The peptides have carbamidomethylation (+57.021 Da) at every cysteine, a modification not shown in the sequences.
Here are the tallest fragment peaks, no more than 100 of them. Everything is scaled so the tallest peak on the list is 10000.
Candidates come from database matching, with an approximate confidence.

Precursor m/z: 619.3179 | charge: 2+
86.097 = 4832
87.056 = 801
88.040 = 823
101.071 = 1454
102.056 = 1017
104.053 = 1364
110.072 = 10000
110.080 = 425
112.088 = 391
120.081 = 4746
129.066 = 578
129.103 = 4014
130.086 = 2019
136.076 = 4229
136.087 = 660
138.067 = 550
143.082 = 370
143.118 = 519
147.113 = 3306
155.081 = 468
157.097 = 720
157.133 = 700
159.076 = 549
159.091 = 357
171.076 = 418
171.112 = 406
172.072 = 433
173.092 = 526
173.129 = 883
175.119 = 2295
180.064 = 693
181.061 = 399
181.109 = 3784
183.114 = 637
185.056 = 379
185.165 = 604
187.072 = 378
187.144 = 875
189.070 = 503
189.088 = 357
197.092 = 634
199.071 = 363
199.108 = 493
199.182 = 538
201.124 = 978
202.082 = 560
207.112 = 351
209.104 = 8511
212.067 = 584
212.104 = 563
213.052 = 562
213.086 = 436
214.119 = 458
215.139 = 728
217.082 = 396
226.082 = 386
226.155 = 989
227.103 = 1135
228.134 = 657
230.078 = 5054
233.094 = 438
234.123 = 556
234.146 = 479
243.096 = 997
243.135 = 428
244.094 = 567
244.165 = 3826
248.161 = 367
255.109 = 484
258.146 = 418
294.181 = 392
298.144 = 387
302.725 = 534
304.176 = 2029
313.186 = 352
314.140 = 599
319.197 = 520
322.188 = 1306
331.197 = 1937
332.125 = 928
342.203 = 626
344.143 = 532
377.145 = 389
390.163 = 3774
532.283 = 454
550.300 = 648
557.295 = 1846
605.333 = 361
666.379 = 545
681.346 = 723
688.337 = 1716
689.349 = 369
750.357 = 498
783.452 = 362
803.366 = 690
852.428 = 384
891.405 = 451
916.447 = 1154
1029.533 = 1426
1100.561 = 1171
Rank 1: HAILDMPESPK
How sure: secure
Molecular formula: C54H88N14O17S
Precursor error: +3.2 ppm
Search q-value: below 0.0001
From protein: CDK5RAP3 protein homolog (cdkr-3, Q9U2Y2)
Protein positions: 41-51
Neutral mass: 1236.621 Da
Peak labels: 110.07 [immonium H]; 209.10 [b2]; 86.10 [immonium L/I]; 129.10 [y1-H2O]; 244.17 [y2]; 181.11 [a2]; 147.11 [y1]; 304.18 [b3-H2O]; 130.09 [y1-NH3]; 331.20 [y3]; 557.30 [y5]; 688.34 [y6]; 1029.53 [y9]; 104.05 [immonium M]; 322.19 [b3]; 1100.56 [y10]; 916.45 [y8]; 227.10 [int(PE)]; 102.06 [immonium E]; 226.16 [y2-H2O]; 88.04 [immonium D]; 681.35 [b6]; 803.37 [y7]; 550.30 [b5]; 342.20 [int(ILD)]; 199.11 [int(PE-CO)]; 532.28 [b5-H2O]; 217.08 [int(ES)]; 199.07 [int(ES-H2O)]; 189.09 [int(ES-CO)]; 313.19 [y3-H2O]

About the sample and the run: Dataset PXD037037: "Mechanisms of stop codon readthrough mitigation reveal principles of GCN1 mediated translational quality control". Species in the dataset: Caenorhabditis elegans and Homo sapiens. The digest was prepared with trypsin. Spectra from Q Exactive HF, fragmentation method HCD.